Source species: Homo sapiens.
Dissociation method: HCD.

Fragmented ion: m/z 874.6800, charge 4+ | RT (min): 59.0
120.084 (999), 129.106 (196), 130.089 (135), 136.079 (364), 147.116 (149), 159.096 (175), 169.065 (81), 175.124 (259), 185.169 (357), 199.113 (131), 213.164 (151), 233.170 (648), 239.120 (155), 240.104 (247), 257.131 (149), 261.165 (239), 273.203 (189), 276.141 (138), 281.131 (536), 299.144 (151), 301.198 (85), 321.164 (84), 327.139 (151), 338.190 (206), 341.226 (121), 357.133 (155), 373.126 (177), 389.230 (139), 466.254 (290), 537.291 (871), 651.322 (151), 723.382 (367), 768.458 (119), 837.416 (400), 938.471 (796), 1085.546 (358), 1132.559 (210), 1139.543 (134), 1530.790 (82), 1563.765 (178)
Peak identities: 837.416 = y6, 938.471 = b17 2+
Peptide: WAGFMVLLM[+15.9949]IPWGSAAKLVC[+57.0215]YFTNWAQYR
Probability correct: 25%
Alternatives: WAGFM[+15.9949]VLLMIPWGSAAKLVC[+57.0215]YFTNWAQYR (confidence 20%); anything else (confidence 55%)
Positional isomers that this scan does not fully resolve.
Observed mass: 3494.691 Da